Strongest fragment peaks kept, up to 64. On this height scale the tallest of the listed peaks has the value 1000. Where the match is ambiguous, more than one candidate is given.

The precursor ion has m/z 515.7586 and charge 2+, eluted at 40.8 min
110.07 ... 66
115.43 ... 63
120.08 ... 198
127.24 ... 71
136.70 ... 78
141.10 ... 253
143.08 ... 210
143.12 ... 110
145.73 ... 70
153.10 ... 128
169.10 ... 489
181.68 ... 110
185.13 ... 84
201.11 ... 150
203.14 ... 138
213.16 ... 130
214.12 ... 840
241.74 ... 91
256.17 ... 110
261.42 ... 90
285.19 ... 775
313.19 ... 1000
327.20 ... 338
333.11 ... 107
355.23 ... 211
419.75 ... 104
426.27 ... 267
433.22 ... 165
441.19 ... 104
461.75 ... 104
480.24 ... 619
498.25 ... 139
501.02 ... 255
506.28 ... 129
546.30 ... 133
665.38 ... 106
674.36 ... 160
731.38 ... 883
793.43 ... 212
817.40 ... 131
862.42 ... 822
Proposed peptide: APMGGALGNSR 99%
Modifications: none
Chemical formula: C41H71N15O14S
Calculated mass: 1029.5026 Da
Mass error: +0.1 ppm
Share of listed intensity explained: 34%
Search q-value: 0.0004
Neutral mass: 1029.503 Da
Labelled peaks: 141.10 a2; 169.10 b2; 433.22 y4; 480.24 y10 2+; 546.30 y5; 674.36 y7; 731.38 y8; 862.42 y9

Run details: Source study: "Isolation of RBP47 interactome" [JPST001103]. organism=Arabidopsis thaliana. Conditions of this sample: material: leaf; extract: anti-GFP immunoprecipitate, on-bead tryptic digest. The proteins underwent trypsin digestion. MS instrument: LTQ Orbitrap.